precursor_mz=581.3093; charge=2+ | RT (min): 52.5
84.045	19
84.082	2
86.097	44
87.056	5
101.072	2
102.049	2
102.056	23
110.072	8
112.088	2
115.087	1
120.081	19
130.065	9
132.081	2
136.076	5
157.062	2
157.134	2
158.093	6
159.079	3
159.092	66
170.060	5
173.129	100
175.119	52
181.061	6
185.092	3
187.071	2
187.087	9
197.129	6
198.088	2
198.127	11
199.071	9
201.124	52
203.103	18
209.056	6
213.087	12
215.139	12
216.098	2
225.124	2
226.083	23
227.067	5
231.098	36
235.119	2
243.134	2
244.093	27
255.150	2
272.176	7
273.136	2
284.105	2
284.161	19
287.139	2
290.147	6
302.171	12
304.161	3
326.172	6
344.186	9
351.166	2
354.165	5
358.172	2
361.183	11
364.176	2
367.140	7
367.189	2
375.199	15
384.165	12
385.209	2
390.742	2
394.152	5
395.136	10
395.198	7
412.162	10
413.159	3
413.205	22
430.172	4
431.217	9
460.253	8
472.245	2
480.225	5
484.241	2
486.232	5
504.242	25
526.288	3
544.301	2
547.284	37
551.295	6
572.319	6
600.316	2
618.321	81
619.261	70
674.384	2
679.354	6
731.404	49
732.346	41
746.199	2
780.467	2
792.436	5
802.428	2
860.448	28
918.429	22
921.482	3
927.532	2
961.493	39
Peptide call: SLTEIASVADR - near certain
Modifications: none; Molecular formula: C48H84N14O19; Calculated mass: 1160.6037 Da; Share of listed intensity explained: 56%; Protein: Amino acid/amide ABC transporter ATP-binding protein 2, HAAT family (Pden_5099, A1BCB5); Residues: 190-200; Protein's organism: Paracoccus denitrificans; Observed mass: 1160.604 Da; Stretches of unproven order: S1-L2
Ions assigned: Imm-E-H2O = 84.045, Imm-L/I = 86.097, Imm-E = 102.056, Imm-R-NH3 = 112.088, y1-NH3 = 158.093, a2 = 173.129, y1 = 175.119, internal-AD = 187.071, internal-LT-H2O = 197.129, b2 = 201.124, internal-TE-CO = 203.103, internal-TE-H2O = 213.087, internal-LT = 215.139, internal-EI-H2O = 225.124, internal-TE = 231.098, internal-EI = 243.134, b3-H2O = 284.161, y2 = 290.147, b3 = 302.171, y3 = 361.183, b4-H2O = 413.205, b4 = 431.217, y4 = 460.253, y9-H2O++ = 472.245, b5-H2O = 526.288, b5 = 544.301, y5 = 547.284, y6-H2O = 600.316, y6 = 618.321, y7 = 731.404, y8 = 860.448, y9 = 961.493
Looks chimeric with: ENWLDEAER (2+), giving b2 = 244.093, y2 = 304.161, y3 = 375.199, b3 = 430.172, y4 = 504.242, y7 = 918.429

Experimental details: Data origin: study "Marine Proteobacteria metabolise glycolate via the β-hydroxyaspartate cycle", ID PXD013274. Sample origin: Paracoccus denitrificans PD1222. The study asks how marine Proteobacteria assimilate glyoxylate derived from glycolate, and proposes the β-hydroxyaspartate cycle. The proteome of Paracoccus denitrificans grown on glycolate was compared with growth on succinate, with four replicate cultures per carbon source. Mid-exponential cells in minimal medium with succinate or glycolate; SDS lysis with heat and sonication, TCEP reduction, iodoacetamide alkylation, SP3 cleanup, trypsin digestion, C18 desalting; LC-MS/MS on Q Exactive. Sample conditions: strain: PD1222; material: cells; time: mid-exponential phase; extract: SDS lysate, tryptic peptides (SP3). The protease here was trypsin. Instrument for these spectra: Q Exactive.